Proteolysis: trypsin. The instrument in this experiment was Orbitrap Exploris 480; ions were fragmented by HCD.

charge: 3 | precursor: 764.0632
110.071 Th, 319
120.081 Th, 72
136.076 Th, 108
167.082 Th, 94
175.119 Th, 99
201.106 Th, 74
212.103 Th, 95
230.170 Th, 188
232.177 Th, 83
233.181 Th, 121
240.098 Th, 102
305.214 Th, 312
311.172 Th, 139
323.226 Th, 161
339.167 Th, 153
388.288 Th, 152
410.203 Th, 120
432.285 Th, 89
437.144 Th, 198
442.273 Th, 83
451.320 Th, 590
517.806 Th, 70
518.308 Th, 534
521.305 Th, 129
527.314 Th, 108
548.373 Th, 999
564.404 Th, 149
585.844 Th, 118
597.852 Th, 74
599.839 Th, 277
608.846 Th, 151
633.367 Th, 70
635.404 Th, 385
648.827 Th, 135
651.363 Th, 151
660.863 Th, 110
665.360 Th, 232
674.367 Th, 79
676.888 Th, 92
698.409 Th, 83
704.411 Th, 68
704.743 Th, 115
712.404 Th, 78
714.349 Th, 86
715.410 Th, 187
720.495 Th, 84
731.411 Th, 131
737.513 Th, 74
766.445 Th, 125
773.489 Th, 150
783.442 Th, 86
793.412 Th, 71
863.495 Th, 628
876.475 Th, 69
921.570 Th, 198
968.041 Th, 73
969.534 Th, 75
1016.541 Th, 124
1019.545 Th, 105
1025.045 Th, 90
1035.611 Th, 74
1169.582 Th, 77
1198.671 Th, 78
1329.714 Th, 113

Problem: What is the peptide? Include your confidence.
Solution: (+304.21)-K(+304.21)GS(+79.97)GDYMPMSPK(+304.21)
Reliability: very high
Other contenders: none

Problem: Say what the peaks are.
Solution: y1 = 451.320; y2 = 548.373; y3 = 635.404; y4 = 766.445; y5 = 863.495; b1 = 737.513; b6^2+ = 648.827; b7^2+ = 714.349; b3-H3PO4^2+ = 432.285; b5-H3PO4 = 1035.611; b5-H3PO4^2+ = 518.308; b6-H3PO4 = 1198.671; b6-H3PO4^2+ = 599.839; b7-H3PO4 = 1329.714; b7-H3PO4^2+ = 665.360; prec-H3PO4^3+ = 731.411; immonium Y = 136.076; whole tag = 305.214

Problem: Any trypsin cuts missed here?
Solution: 1, namely after K1.

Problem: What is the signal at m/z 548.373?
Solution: The peak at m/z 548.373 is y2: the last 2 residues (PK), charge 1+.